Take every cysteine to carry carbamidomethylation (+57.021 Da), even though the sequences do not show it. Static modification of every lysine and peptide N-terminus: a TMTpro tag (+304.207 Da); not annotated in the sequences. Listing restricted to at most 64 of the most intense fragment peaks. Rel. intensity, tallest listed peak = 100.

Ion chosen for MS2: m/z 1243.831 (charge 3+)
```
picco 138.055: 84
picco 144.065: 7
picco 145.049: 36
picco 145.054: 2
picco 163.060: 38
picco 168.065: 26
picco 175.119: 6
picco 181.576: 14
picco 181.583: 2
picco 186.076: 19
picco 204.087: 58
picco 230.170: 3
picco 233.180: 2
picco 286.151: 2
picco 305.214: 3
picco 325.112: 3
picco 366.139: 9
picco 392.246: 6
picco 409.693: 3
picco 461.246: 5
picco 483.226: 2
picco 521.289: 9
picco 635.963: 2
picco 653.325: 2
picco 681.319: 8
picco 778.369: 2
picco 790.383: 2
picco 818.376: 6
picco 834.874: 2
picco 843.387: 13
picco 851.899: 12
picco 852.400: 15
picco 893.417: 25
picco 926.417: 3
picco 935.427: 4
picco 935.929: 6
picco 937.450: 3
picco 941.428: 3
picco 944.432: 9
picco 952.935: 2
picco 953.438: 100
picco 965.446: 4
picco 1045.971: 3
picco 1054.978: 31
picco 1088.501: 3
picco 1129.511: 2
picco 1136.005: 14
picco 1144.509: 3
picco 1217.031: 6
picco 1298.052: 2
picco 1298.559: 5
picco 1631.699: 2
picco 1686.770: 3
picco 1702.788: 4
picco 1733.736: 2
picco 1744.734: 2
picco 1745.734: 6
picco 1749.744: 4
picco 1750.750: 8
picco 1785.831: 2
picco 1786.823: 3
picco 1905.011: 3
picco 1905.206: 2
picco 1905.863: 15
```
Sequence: SECHFYN[Glycan:HexNAc2Hex10]GTQR
ID confidence: 90%
PTMs: an N-glycan of composition HexNAc2Hex10 on N7
Calculated monoisotopic mass: 3728.4724 Da
Fragment matches:
ion	m/z
HexNAc fragment oxonium	138.055
HexNAc fragment oxonium	144.065
HexNAc-2H2O oxonium	168.065
y1	175.119
HexNAc-H2O oxonium	186.076
HexNAc oxonium	204.087
y2-NH3	286.151
intact tag	305.214
HexHexNAc oxonium	366.139
b1	392.246
b4 2+	409.693
y4	461.246
b5 2+	483.226
b2	521.289
Y1 3+	635.963
a3	653.325
b3	681.319
a4	790.383
b4	818.376
Y0 2+	851.899
Y0 2+ isotope	852.400
a5	937.450
Y1 2+	953.438
b5	965.446
Y2 2+	1054.978
Y3 2+	1136.005
Y4 2+	1217.031
Y5 2+	1298.052
Y5 2+ isotope	1298.559
Y0	1702.788
Y1	1905.863

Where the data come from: Taxonomy: Mus musculus. Cells lysed in urea buffer, reduced, alkylated, digested with LysC and trypsin, TMTpro 16-plex labelled and pooled. Phosphopeptides enriched by sequential metal oxide affinity chromatography (SMOAC), basic reversed-phase fractionated, analysed on an Orbitrap Eclipse with HCD MS2 or SPS MS3. Sample conditions: material: bone marrow-derived macrophages. Cleavage enzyme: trypsin. Fragment spectra were generated by HCD and measured on Orbitrap Eclipse.